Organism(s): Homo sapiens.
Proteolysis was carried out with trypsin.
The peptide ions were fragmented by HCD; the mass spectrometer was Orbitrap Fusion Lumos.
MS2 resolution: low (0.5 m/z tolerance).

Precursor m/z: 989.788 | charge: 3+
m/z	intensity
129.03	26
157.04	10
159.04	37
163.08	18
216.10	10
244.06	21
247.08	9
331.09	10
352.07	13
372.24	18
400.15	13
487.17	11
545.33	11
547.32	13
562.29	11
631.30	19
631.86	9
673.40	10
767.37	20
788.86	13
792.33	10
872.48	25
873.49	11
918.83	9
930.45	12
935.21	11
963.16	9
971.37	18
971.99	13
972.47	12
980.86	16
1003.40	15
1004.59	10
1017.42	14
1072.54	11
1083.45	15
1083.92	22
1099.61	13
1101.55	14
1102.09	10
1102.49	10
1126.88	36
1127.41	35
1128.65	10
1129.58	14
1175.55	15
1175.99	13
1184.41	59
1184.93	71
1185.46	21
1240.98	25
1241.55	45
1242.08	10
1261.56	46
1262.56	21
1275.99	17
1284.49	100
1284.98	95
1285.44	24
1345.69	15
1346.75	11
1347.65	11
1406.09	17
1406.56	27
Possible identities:
* (carb)-IGWSLDSC(cam)STQLGEEPFSYGYGGTGKK: likely, 70%
Observed mass: 2966.342 Da
Matched peaks: 547.32 y6, 767.37 y8, 930.45 y9, 1017.42 y10, 1261.56 y12, 631.30 y12++, 788.86 y15++, 1003.40 y19++, 1083.92 y20++, 1126.88 y21++, 1184.93 y22++, 1241.55 y23++, 1284.49 y24++, 1406.56 y26++, 157.04 b1, 400.15 b3, 487.17 b4, 1129.58 b20++, 372.24 a3, 129.03 a1 or y1-H2O, 159.04 immonium W, 1262.56 y12 isotope